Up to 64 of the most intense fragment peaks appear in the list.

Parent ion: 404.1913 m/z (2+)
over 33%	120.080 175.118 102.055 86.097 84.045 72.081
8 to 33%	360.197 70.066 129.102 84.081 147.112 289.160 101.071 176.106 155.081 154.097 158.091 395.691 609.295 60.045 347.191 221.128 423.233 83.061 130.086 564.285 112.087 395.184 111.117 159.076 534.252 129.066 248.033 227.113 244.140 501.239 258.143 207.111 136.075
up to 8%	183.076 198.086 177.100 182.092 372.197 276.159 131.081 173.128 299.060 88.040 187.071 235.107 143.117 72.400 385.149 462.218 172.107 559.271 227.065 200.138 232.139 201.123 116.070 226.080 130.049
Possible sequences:
1. QDGFAGGR, 90%
Chemical formula: C33H50N12O12
Precursor error: +1.2 ppm
Share of listed intensity explained: 36%
Cleavages seen: 5 of 7
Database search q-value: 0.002
From protein: Putative tRNA (cytidine(34)-2'-O)-methyltransferase (yibK, A0A0K2GBG5)
Location: 147-154
Residues whose order the peaks leave open: Q1-D2, G3-F4
Peak labels: 175.118 y1 | 232.139 y2 | 289.160 y3 | 360.197 y4 | 564.285 y6 | 158.091 y1-17 | 226.080 b2-18 | 227.065 b2-17 | 101.071 a1 | 395.184 prec-18^2 | 84.045 immonium Q-17 | 88.040 immonium D | 112.087 immonium R-17 | 120.080 immonium F

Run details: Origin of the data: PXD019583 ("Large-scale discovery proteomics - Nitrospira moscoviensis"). The sample is from Nitrospira moscoviensis. The enzyme used for digestion was trypsin. Acquired on Q Exactive.